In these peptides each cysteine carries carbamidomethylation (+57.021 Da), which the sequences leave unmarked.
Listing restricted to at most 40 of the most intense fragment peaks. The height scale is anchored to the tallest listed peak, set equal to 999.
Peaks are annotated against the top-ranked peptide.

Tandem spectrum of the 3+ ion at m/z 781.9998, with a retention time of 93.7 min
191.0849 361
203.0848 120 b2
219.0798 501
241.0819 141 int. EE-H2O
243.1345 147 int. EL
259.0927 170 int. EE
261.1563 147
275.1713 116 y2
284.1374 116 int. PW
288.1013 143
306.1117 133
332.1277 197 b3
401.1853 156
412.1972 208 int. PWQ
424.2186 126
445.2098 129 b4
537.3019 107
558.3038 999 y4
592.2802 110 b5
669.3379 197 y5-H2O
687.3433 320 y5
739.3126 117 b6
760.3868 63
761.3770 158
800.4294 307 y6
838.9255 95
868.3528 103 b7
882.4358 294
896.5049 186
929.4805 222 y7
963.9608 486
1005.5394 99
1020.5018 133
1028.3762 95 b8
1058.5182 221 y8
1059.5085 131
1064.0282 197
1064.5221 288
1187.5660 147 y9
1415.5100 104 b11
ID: MAELFM[Oxidation]ECEEEELEPWQK
Confidence: 99%
Mods: oxidation on M6 | Explained intensity: 53% | Precursor neutral mass: 2342.978 Da | Order not shown by the fragments: M1-A2, P15-W16, Q17-K18

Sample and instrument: The biological material was derived from Homo sapiens. Recorded for this sample: strain: U2OS; treatment: hydroxyurea; time: 2 h; extract: His10-SUMO-2 conjugate purification (denaturing). Enzyme: trypsin. Method used for fragmentation: HCD.